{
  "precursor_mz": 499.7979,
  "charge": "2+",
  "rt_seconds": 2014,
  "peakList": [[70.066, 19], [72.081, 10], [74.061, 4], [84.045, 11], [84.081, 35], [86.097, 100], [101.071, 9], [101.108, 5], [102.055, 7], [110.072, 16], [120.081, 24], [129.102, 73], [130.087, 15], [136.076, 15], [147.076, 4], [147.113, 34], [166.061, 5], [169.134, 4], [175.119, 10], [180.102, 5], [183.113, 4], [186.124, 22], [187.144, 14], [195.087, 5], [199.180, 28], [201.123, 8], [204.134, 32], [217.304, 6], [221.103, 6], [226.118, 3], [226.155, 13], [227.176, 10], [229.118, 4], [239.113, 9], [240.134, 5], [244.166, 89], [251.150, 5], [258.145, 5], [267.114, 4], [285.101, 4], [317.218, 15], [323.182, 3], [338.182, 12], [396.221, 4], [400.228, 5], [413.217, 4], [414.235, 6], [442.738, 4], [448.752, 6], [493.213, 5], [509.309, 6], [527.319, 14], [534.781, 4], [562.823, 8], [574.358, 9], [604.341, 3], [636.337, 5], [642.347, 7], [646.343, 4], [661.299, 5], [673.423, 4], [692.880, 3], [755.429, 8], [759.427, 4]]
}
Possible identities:
#1 LDGKLIDPK [high]
Modifications: none
Molecular formula: C45H79N11O14
Calculated monoisotopic mass: 997.5808 Da
Error: +0.5 ppm
Bonds covered: 5 of 8
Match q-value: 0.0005
Species: Mus musculus
Observed mass: 997.581 Da
What each peak is: y1+ (147.113), y2+ (244.166), b2+ (229.118), b4+ (414.235), b5+ (527.319), b7+ (755.429), y1-H2O+ (129.102), y1-NH3+ (130.087), y2-H2O+ (226.155), b4-H2O+ (396.221), b5-H2O+ (509.309), a2+ (201.123), a3+ (258.145), P immonium (70.066), K-NH3 immonium (84.081), L/I immonium (86.097), K immonium (101.108)

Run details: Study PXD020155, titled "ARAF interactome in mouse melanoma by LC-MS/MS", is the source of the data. The sample was obtained from Mus musculus. Recorded for this sample: strain: NRAS-mutated mouse melanoma cells; material: cultured melanoma cells; medium: HAM F-12 with 10% fetal bovine serum; extract: anti-ARAF immunoprecipitation, on-bead tryptic digest. Digestion of the proteins employed trypsin. These are HCD spectra acquired on Q Exactive HF-X.